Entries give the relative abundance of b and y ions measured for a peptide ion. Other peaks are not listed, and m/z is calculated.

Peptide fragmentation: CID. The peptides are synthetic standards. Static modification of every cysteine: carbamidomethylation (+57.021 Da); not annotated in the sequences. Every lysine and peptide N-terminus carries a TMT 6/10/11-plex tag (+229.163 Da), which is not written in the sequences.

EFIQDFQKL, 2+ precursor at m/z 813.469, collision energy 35
359.213 (int. 0.20) b1; 489.360 (int. 0.14) y2; 506.281 (int. 0.30) b2; 617.418 (int. 0.09) y3; 619.365 (int. 0.26) b3; 747.424 (int. 0.80) b4;
764.487 (int. 1.00) y4; 862.451 (int. 0.97) b5; 879.514 (int. 0.24) y5; 1007.572 (int. 0.37) y6; 1009.519 (int. 0.11) b6; 1120.656 (int. 0.22) y7;
1137.578 (int. 0.15) b7; 1267.725 (int. 0.28) y8

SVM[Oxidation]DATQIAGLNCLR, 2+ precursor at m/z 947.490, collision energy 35
678.333 (int. 0.57) b4; 732.382 (int. 0.29) y6; 803.419 (int. 0.29) y7; 1091.560 (int. 0.14) b8; 1145.609 (int. 0.14) y10; 1162.598 (int. 0.14) b9;
1216.647 (int. 1.00) y11

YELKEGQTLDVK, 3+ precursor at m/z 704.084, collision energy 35
376.276 (int. 0.14) y1; 393.234 (int. 0.06) b1; 475.344 (int. 0.60) y2; 496.813 (int. 0.08) b4²⁺; 522.276 (int. 0.12) b2; 561.334 (int. 0.29) b5²⁺;
590.371 (int. 0.30) y3; 635.360 (int. 0.02) b3; 653.874 (int. 0.40) b7²⁺; 738.445 (int. 0.06) y9²⁺; 760.940 (int. 0.17) b9²⁺; 794.987 (int. 0.15) y10²⁺;
804.503 (int. 0.13) y5; 818.453 (int. 1.00) b10²⁺; 859.509 (int. 0.12) y11²⁺; 867.988 (int. 0.06) b11²⁺; 932.561 (int. 0.04) y6; 989.583 (int. 0.15) y7;
992.618 (int. 0.05) b4; 1118.625 (int. 0.03) y8; 1121.661 (int. 0.02) b5; 1475.883 (int. 0.01) y9; 1520.872 (int. 0.02) b9

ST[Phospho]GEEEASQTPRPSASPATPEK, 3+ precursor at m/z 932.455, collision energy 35
317.202 (int. 0.02) b1; 376.276 (int. 0.08) y1; 387.732 (int. 0.04) y5²⁺; 498.216 (int. 0.06) b2; 602.371 (int. 0.12) y3; 607.335 (int. 0.01) y10²⁺;
684.280 (int. 0.04) b4; 685.385 (int. 0.03) y11²⁺; 703.419 (int. 0.03) y4; 733.912 (int. 0.10) y12²⁺; 774.456 (int. 0.02) y5; 784.436 (int. 0.07) y13²⁺;
791.851 (int. 0.04) b12²⁺; 813.323 (int. 0.05) b5; 840.377 (int. 0.02) b13²⁺; 848.465 (int. 0.05) y14²⁺; 871.509 (int. 0.08) y6; 883.893 (int. 0.12) b14²⁺;
891.981 (int. 0.10) y15²⁺; 919.412 (int. 0.01) b15²⁺; 942.365 (int. 0.02) b6; 958.541 (int. 0.03) y7; 992.021 (int. 0.11) y17²⁺; 1013.403 (int. 0.02) b7;
1046.973 (int. 0.03) b18²⁺; 1056.542 (int. 0.16) y18²⁺; 1097.497 (int. 0.02) b19²⁺; 1121.063 (int. 0.02) y19²⁺; 1149.574 (int. 1.00) y20²⁺; 1210.544 (int. 0.06) b21²⁺;
1213.663 (int. 0.06) y10; 1240.081 (int. 0.01) y21²⁺; 1466.816 (int. 0.01) y12

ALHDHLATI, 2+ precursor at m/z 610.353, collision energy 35
233.150 (int. 0.01) y2; 301.207 (int. 0.01) b1; 304.187 (int. 0.01) y3; 402.222 (int. 0.24) b5²⁺; 414.291 (int. 0.02) b2; 417.271 (int. 0.04) y4;
458.764 (int. 0.56) b6²⁺; 460.253 (int. 0.07) y8²⁺; 494.282 (int. 1.00) b7²⁺; 544.806 (int. 0.45) b8²⁺; 551.350 (int. 0.07) b3; 554.330 (int. 0.49) y5;
666.377 (int. 0.15) b4; 669.357 (int. 0.02) y6; 803.436 (int. 0.09) b5; 806.416 (int. 0.03) y7; 916.520 (int. 0.02) b6; 987.557 (int. 0.01) b7

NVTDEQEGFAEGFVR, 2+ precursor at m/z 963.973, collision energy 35
344.213 (int. 0.20) b1; 443.282 (int. 0.18) b2; 478.277 (int. 0.32) y4; 544.329 (int. 0.11) b3; 607.320 (int. 0.06) y5; 659.356 (int. 1.00) b4;
678.357 (int. 0.08) y6; 788.399 (int. 0.21) b5; 792.370 (int. 0.01) y14²⁺; 825.425 (int. 0.04) y7; 882.447 (int. 0.55) y8; 916.457 (int. 0.15) b6;
1011.489 (int. 0.09) y9; 1045.500 (int. 0.31) b7; 1102.521 (int. 0.10) b8; 1139.548 (int. 0.22) y10; 1249.590 (int. 0.14) b9; 1268.591 (int. 0.85) y11;
1320.627 (int. 0.11) b10; 1383.618 (int. 0.14) y12; 1449.670 (int. 0.25) b11; 1484.665 (int. 0.28) y13; 1506.691 (int. 0.02) b12; 1583.734 (int. 0.11) y14;
1653.759 (int. 0.04) b13; 1752.828 (int. 0.07) b14

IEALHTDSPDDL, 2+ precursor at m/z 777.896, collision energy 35
343.254 (int. 0.01) b1; 447.766 (int. 0.03) b6²⁺; 459.209 (int. 0.20) y4; 472.297 (int. 0.05) b2; 505.279 (int. 0.10) b7²⁺; 506.733 (int. 0.01) y9²⁺;
542.251 (int. 0.01) y10²⁺; 543.334 (int. 0.07) b3; 546.241 (int. 0.12) y5; 548.795 (int. 0.15) b8²⁺; 597.322 (int. 0.03) b9²⁺; 606.773 (int. 0.05) y11²⁺;
654.835 (int. 0.30) b10²⁺; 656.418 (int. 0.24) b4; 661.268 (int. 0.03) y6; 712.349 (int. 1.00) b11²⁺; 762.315 (int. 0.07) y7; 793.477 (int. 0.14) b5;
894.525 (int. 0.06) b6; 899.374 (int. 0.06) y8; 1009.552 (int. 0.21) b7; 1083.495 (int. 0.01) y10; 1096.584 (int. 0.18) b8

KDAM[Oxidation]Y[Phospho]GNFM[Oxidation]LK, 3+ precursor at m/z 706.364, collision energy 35
294.218 (int. 0.06) b1²⁺; 351.731 (int. 1.00) b2²⁺; 376.276 (int. 0.43) y1; 387.250 (int. 0.13) b3²⁺; 392.235 (int. 0.02) y4²⁺; 449.257 (int. 0.01) y5²⁺;
460.767 (int. 0.05) b4²⁺; 477.768 (int. 0.03) y6²⁺; 489.360 (int. 0.20) y2; 582.282 (int. 0.13) b5²⁺; 587.428 (int. 0.09) b1; 599.282 (int. 0.02) y7²⁺;
610.793 (int. 0.07) b6²⁺; 636.395 (int. 0.21) y3; 667.814 (int. 0.59) b7²⁺; 702.455 (int. 0.01) b2; 741.349 (int. 0.26) b8²⁺; 765.832 (int. 0.08) y10²⁺;
773.492 (int. 0.13) b3; 783.464 (int. 0.19) y4; 814.866 (int. 0.14) b9²⁺; 871.408 (int. 0.13) b10²⁺; 897.507 (int. 0.04) y5; 920.528 (int. 0.02) b4;
954.528 (int. 0.13) y6; 1163.557 (int. 0.02) b5; 1220.579 (int. 0.02) b6; 1344.593 (int. 0.02) y8; 1415.630 (int. 0.07) y9

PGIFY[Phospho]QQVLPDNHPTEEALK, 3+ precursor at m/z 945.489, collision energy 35
327.223 (int. 0.02) b1; 345.223 (int. 0.03) y4²⁺; 376.276 (int. 0.29) y1; 384.244 (int. 0.05) b2; 489.360 (int. 0.13) y2; 497.328 (int. 0.10) b3;
508.795 (int. 0.06) y7²⁺; 560.397 (int. 0.13) y3; 577.324 (int. 0.06) y8²⁺; 634.346 (int. 0.21) y9²⁺; 644.397 (int. 0.15) b4; 689.440 (int. 0.12) y4;
691.859 (int. 0.05) y10²⁺; 740.386 (int. 1.00) y11²⁺; 796.928 (int. 0.43) y12²⁺; 818.482 (int. 0.13) y5; 846.462 (int. 0.10) y13²⁺; 887.427 (int. 0.33) b5;
910.491 (int. 0.68) y14²⁺; 919.530 (int. 0.90) y6; 958.469 (int. 0.04) b14²⁺; 974.521 (int. 0.07) y15²⁺; 1008.993 (int. 0.04) b15²⁺; 1015.485 (int. 0.12) b6;
1016.583 (int. 0.92) y7; 1073.514 (int. 0.07) b16²⁺; 1138.035 (int. 0.05) b17²⁺; 1143.544 (int. 0.10) b7; 1153.641 (int. 0.08) y8; 1173.554 (int. 0.04) b18²⁺;
1226.112 (int. 0.03) y18²⁺; 1230.096 (int. 0.04) b19²⁺; 1242.612 (int. 0.27) b8; 1267.684 (int. 0.02) y9; 1355.696 (int. 0.61) b9; 1382.711 (int. 0.03) y10;
1452.749 (int. 0.02) b10; 1479.764 (int. 0.17) y11; 1567.776 (int. 0.09) b11; 1592.848 (int. 0.02) y12; 1681.819 (int. 0.02) b12

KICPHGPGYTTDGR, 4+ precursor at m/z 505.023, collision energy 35
175.119 (int. 0.02) y1; 232.140 (int. 0.51) y2; 294.218 (int. 0.02) b1²⁺; 347.167 (int. 0.10) y3; 350.760 (int. 0.03) b2²⁺; 356.667 (int. 0.55) y6²⁺;
365.556 (int. 0.23) b5³⁺; 385.177 (int. 0.40) y7²⁺; 416.914 (int. 0.06) b7³⁺; 430.775 (int. 0.20) b3²⁺; 433.704 (int. 0.17) y8²⁺; 435.922 (int. 0.30) b8³⁺;
448.215 (int. 0.11) y4; 462.215 (int. 0.29) y9²⁺; 477.554 (int. 0.04) y13³⁺; 479.301 (int. 0.06) b4²⁺; 490.276 (int. 0.27) b9³⁺; 523.959 (int. 0.03) b10³⁺;
530.744 (int. 0.03) y10²⁺; 547.831 (int. 1.00) b5²⁺; 549.263 (int. 0.66) y5; 557.641 (int. 0.03) b11³⁺; 576.342 (int. 0.53) b6²⁺; 579.270 (int. 0.02) y11²⁺;
587.428 (int. 0.03) b1; 595.983 (int. 0.12) b12³⁺; 614.991 (int. 0.05) b13³⁺; 624.868 (int. 0.02) b7²⁺; 653.379 (int. 0.03) b8²⁺; 700.512 (int. 0.01) b2;
712.326 (int. 0.07) y6; 715.828 (int. 0.02) y13²⁺; 734.910 (int. 0.04) b9²⁺; 769.348 (int. 0.14) y7; 860.543 (int. 0.01) b3; 866.400 (int. 0.06) y8;
923.422 (int. 0.05) y9

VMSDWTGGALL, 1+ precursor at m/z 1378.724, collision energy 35
460.279 (int. 0.04) b2; 547.311 (int. 0.05) b3; 662.338 (int. 0.65) b4; 848.417 (int. 0.22) b5; 919.452 (int. 0.02) y9; 949.465 (int. 0.27) b6;
1006.487 (int. 0.14) b7; 1050.492 (int. 0.01) y10; 1063.508 (int. 0.35) b8; 1134.545 (int. 1.00) b9; 1247.629 (int. 0.95) b10